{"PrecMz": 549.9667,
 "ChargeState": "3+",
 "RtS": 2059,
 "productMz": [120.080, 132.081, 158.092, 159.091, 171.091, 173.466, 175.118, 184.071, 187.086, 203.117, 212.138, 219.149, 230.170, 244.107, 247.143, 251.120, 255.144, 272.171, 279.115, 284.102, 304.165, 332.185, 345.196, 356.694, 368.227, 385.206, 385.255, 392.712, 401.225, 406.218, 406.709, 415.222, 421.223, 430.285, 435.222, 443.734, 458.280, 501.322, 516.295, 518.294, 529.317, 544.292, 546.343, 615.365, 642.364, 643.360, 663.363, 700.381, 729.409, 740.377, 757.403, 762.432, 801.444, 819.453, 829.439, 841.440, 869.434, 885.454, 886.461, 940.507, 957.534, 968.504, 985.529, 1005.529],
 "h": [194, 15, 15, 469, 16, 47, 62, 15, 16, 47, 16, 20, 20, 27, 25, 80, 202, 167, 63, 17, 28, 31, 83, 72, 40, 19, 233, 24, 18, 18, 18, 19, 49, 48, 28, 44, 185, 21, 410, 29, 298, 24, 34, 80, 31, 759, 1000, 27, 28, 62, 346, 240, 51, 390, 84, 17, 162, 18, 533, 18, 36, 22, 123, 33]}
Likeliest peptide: [TMT6plex]-DIANWGVFMLPR
ID confidence: almost certain
PTMs: a TMT 6/10/11-plex tag on the N-terminus
Bond coverage: 11 of 11
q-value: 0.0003
Organism: Chaetomium thermophilum
Residues whose order the peaks leave open: none
Annotation: 120.080 is imm F | 158.092 is y1-17 | 159.091 is imm W | 175.118 is y1 | 219.149 is int VF-28 | 230.170 is intact tag | 244.107 is int WG | 247.143 is int VF | 251.120 is int FM-28 | 255.144 is y2-17 | 272.171 is y2 | 279.115 is int FM | 304.165 is int GVF | 332.185 is y5(2+) | 345.196 is b1 | 368.227 is y3-17 | 385.255 is y3 | 430.285 is a2 | 458.280 is b2 | 501.322 is a3 | 516.295 is y4 | 529.317 is b3 | 544.292 is precursor-17(3+) | 615.365 is a4 | 643.360 is b4 | 663.363 is y5 | 762.432 is y6 | 801.444 is a5 | 819.453 is y7 | 829.439 is b5 | 869.434 is b6-17 | 886.461 is b6 | 957.534 is a7 | 968.504 is b7-17 | 985.529 is b7 | 1005.529 is y8

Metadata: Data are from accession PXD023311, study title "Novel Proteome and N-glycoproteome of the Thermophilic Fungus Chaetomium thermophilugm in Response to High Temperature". Sampled organism(s): Thermochaetoides thermophila. The sample: strain: CGMCC 3.17990; material: mycelium; medium: CCM medium; time: 3 days growth; temperature: 30, 50 and 55 °C mixed in one TMT set; fraction: 11. The proteins were cleaved with trypsin. Spectra were acquired by HCD fragmentation; the instrument was Q Exactive Plus.